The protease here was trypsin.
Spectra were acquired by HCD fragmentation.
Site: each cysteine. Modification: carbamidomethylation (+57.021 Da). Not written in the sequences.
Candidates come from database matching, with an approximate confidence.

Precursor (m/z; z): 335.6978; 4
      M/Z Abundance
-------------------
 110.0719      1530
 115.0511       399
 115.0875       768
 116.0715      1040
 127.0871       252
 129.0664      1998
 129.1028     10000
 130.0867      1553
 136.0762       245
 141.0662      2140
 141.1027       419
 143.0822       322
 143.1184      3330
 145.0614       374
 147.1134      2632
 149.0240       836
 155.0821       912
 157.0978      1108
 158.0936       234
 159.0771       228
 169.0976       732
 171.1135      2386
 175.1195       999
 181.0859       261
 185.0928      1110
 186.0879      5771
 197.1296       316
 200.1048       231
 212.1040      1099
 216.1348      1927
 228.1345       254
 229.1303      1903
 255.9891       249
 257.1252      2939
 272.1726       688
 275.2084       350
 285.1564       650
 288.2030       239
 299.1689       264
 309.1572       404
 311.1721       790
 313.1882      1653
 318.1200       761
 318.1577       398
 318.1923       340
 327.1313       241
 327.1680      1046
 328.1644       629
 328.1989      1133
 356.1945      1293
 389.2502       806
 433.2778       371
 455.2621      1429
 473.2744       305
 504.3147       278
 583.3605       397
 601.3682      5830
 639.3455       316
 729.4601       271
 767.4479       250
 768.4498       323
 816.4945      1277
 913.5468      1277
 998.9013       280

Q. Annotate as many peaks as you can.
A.
  129.10 y1-18
  130.09 y1-17
  143.12 a2
  147.11 y1
  171.11 b2
  186.09 int AGG
  200.10 int GAA
  228.13 b3
  257.13 int AGGA
  275.21 y2
  285.16 b4
  313.19 int PSK
  327.17 int AAPS
  328.20 a5
  356.19 b5
  433.28 y4
  455.26 int PASAK
  504.31 y5
  583.36 y6-18
  601.37 y6
  729.46 y7
  816.49 y8
  913.55 y9

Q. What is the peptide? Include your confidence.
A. VAGGAAPSKPASAKK
Confidence: very high

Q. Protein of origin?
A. Nucleolar and coiled-body phosphoprotein 1 (NOLC1, Q14978), residues 497 to 511.

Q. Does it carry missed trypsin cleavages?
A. 1 in total, after K14.

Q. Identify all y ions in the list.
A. y1, y2, y4, y5, y6, y7, y8 and y9.